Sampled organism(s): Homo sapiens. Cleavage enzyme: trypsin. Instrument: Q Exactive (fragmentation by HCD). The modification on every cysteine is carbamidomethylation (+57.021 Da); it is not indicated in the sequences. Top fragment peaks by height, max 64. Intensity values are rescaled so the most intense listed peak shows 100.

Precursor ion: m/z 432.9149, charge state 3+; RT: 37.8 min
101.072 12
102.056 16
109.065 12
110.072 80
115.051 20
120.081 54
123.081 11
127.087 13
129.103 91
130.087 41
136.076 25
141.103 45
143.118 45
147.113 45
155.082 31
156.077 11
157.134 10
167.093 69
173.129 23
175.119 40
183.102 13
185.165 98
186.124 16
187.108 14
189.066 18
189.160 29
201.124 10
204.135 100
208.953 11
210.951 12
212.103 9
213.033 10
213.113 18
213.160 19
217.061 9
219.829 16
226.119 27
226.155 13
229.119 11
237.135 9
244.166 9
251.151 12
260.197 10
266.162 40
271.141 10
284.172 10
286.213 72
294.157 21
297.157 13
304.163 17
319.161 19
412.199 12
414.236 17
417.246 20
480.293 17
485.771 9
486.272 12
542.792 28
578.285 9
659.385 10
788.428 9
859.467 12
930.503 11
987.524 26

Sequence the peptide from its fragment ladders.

With m/z 432.9149 and charge 3+, the precursor has a neutral mass of 1295.723 Da.

The y ladder begins at 19.018 (water plus a proton) and is read from the C-terminus:
y1 175.119: +156.101 = R
y2 304.163: +129.044 = E
y3 417.246: +113.083 = L/I
y 659.385: +242.139 = a gap that may be E + L/I, or K + N (this step gives no order)
y 788.428: +129.043 = E
y 859.467: +71.039 = A
y 930.503: +71.036 = A
y 987.524: +57.021 = G
Delta mass, final y ion to intact peptide (MH+): 309.21 = an open gap

Together the steps give [gap 309.21]GAAE[gap 242.139]LER, with each open stretch written as its mass. L is written for L/I.

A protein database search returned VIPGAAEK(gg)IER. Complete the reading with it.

VIP weighs 309.205, for the gap of 309.21.
K(gg) weighs 242.138, for the gap of 242.139.
Its calculated mass is 1295.720 Da, and the precursor gives 1295.723.

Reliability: high, 99%
Peak annotations: {"102.056": "immonium E", "175.119": "y1", "185.165": "a2", "213.160": "b2", "304.163": "y2", "417.246": "y3", "542.792": "y9++", "659.385": "y4", "788.428": "y5", "859.467": "y6", "930.503": "y7", "987.524": "y8"}